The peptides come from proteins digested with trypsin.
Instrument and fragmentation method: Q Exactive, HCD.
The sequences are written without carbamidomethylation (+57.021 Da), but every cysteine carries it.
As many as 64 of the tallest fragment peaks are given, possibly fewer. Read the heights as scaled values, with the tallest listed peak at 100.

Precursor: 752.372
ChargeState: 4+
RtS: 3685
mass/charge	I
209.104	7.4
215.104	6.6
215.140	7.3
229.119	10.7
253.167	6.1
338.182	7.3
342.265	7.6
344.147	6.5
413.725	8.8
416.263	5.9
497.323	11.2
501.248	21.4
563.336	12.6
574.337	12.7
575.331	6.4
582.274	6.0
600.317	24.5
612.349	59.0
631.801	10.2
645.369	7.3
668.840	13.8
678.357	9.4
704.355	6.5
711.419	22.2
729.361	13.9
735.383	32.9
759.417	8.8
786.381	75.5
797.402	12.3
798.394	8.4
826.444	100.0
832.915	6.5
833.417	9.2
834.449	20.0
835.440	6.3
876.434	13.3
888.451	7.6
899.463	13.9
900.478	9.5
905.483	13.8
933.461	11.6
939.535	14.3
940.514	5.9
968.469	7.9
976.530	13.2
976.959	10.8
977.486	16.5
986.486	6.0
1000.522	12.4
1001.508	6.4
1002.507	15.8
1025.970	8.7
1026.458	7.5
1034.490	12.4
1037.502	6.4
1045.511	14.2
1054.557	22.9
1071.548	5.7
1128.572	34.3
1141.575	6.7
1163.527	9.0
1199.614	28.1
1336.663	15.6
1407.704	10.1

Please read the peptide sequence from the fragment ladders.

The precursor's neutral mass is 3005.459 Da, given m/z 752.372 and charge 4+.

y series, C-terminal residue first, counted from water plus a proton (19.018):
y2 338.182: +319.164 = maybe R + Y; order not shown
y3 501.248: +163.066 = Y
y4 600.317: +99.069 = V
y5 729.361: +129.044 = E
y6 786.381: +57.020 = G
y7 899.463: +113.082 = L/I
y8 1000.522: +101.059 = T
y9 1071.548: +71.026 = A
y10 1128.572: +57.024 = G
y11 1199.614: +71.042 = A
y12 1336.663: +137.049 = H
y13 1407.704: +71.041 = A
How far from the last y ion to MH+? 1598.76 = a gap, not read here

For the b series, read from the N-terminus and start from a proton (1.007):
b? 497.323: +496.316 = a gap, not read here
b? 612.349: +115.026 = D
b? 711.419: +99.070 = V
b? 826.444: +115.025 = D
b? 939.535: +113.091 = L/I
b? 1054.557: +115.022 = D
b? 1141.575: +87.018 = S

Across the two ladders, b 1141.575 to the complement of y 1407.704: 458.19 = a gap, not read here

These singly charged ions give only part of the sequence: (496.316 Da)DVDLDS(458.19 Da)AHAGATLGEVY(319.164 Da). L = Leu or Ile.

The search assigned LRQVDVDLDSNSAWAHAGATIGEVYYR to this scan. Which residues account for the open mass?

- LRQV: calculated 496.312, observed 496.316
- NSAW: calculated 458.191, observed 458.19
- YR: calculated 319.164, observed 319.164
The peptide's calculated mass is 3005.463 Da.

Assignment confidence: confident
Explained peaks: 338.18 (y2), 501.25 (y3), 600.32 (y4), 729.36 (y5), 786.38 (y6), 899.46 (y7), 1000.52 (y8), 1071.55 (y9), 1128.57 (y10), 1199.61 (y11), 1336.66 (y12), 668.84 (y12 2+), 1407.70 (y13), 704.36 (y13 2+), 797.40 (y14 2+), 832.92 (y15 2+), 876.43 (y16 2+), 933.46 (y17 2+), 976.96 (y18 2+), 1034.49 (y19 2+), 497.32 (b4), 612.35 (b5), 711.42 (b6), 826.44 (b7), 413.73 (b7 2+), 939.54 (b8), 1054.56 (b9), 1141.58 (b10), 968.47 (b18 2+), 1025.97 (y19-NH3 2+), 253.17 (b2-NH3), 1045.51 (b20-H2O 2+), 209.10 (int AH), 215.10 (int VD), 215.14 (int TI), 229.12 (int DL), 344.15 (int DLD), 833.42 (y15 2+ iso1)
Likely also present: SVGGGTTTFNSATVAAVGDGFIAR (3+, m/z 752.72): 563.34 (y5), 678.36 (y6), 735.38 (y7), 834.45 (y8), 905.48 (y9), 976.53 (y10)